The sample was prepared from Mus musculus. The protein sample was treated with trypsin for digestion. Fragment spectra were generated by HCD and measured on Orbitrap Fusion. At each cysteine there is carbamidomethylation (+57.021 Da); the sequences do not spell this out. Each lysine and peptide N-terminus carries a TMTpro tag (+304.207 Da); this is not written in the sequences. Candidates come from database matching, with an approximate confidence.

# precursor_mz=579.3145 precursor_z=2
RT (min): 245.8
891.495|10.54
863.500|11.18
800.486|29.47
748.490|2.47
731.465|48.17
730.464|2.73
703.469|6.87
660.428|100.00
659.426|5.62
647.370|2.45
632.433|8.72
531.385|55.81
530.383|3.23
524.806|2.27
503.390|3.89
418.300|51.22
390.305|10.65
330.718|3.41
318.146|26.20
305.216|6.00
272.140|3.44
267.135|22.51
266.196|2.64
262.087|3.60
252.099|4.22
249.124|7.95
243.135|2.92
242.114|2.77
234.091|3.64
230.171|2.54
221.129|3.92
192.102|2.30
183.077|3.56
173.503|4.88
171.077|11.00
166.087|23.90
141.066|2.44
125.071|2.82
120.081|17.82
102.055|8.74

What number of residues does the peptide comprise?
Length: 7 residues.

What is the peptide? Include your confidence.
LLEACTF
Chance of being right: 0.99

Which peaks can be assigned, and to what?
166.087: y1, 267.135: y2, 418.300: b1, 531.385: b2, 660.428: b3, 731.465: b4, 891.495: b5, 249.124: y2-H2O, 390.305: a1, 503.390: a2, 632.433: a3, 703.469: a4, 863.500: a5, 234.091: int. CT-CO, 243.135: int. LE, 262.087: int. CT, 102.055: imm(E), 120.081: imm(F), 305.216: cleaved tag

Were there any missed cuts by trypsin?
There are none.

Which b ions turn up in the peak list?
b1, b2, b3, b4 and b5.

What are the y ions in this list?
y1 and y2.